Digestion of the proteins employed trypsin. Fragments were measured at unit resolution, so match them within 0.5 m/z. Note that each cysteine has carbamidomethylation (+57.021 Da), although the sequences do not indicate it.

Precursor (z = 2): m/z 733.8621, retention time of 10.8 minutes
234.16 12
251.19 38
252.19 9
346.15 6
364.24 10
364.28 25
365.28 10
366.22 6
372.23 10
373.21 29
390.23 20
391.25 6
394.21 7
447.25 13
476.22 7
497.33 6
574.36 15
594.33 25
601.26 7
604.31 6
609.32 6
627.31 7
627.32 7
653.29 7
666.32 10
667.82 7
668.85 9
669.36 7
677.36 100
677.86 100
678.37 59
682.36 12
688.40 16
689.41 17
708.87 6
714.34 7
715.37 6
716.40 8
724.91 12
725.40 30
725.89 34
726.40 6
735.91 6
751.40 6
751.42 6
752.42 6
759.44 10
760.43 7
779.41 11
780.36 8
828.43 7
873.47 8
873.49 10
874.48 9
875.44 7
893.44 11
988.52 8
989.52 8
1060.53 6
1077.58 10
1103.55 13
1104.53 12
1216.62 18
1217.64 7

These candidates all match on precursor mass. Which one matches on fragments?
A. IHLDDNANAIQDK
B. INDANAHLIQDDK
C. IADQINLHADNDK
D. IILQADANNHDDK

Which one? A, IHLDDNANAIQDK. A count of matched b and y ions gives 16 for A, 3 for B, 1 for C and 2 for D.

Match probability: 0.99
Explained peaks: 234.16 (b2-NH3), 251.19 (b2), 364.28 (b3), 372.23 (y3-H2O), 373.21 (y3-NH3), 390.23 (y3), 391.25 (y3 13C), 447.25 (b8++), 574.36 (y5), 594.33 (b5), 677.36 (y12++), 688.40 (y6), 724.91 (prec-H2O++), 751.42 (a7), 759.44 (y7), 779.41 (b7), 873.49 (y8), 893.44 (b8), 988.52 (y9), 1060.53 (b10-NH3), 1077.58 (b10), 1103.55 (y10), 1216.62 (y11), 1217.64 (y11 13C)